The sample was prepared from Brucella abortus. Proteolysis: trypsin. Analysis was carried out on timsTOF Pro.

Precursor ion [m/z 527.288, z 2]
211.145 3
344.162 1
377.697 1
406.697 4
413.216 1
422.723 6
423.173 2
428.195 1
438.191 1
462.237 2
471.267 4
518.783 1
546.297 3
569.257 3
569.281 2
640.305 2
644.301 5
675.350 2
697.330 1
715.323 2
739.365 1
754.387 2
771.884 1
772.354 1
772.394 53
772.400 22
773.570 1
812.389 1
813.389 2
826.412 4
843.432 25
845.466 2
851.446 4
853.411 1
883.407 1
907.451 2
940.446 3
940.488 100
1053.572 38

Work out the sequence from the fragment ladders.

Precursor (2+) at m/z 527.288: neutral mass 1052.561 Da.

Starting from water plus a proton (19.018), the y series reads from the C-terminus:
y(n) 546.297: +527.279 = a gap that this step does not resolve
y(n) 675.350: +129.053 = E
y(n) 772.394: +97.044 = P
y(n) 843.432: +71.038 = A
y(n) 940.488: +97.056 = P
From the last y ion to the intact peptide (MH+): 113.08 = L/I

b ladder, starting at 1.007 for a proton, read from the N-terminus:
b2 211.145: +210.138 = possibly L/I + P
b(n) 907.451: +696.306 = a gap that this step does not resolve
Difference between MH+ less water and the last b ion: 128.11 = K

From b 907.451, y 546.297 and the neutral mass: 399.17 = a gap that this step does not resolve

Result: LPAPE[399.17 Da]K, incomplete where a mass is shown. L stands for leucine or isoleucine, which have the same mass.

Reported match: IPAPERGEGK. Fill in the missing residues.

399.17 = RGEG (calculated 399.187)
Total: 1052.561 Da calculated, 1052.561 Da from the precursor.

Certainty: 99%
Assigned peaks:
546.297 y5
675.350 y6 +E
772.394 y7 +P
843.432 y8 +A
940.488 y9 +P
211.145 b2 +IP
907.451 b9
754.387 y7-H2O
377.697 y7-H2O^2
826.412 y8-NH3
413.216 y8-H2O^2
462.237 y9-NH3^2
518.783 precursor-NH3^2
1053.572 precursor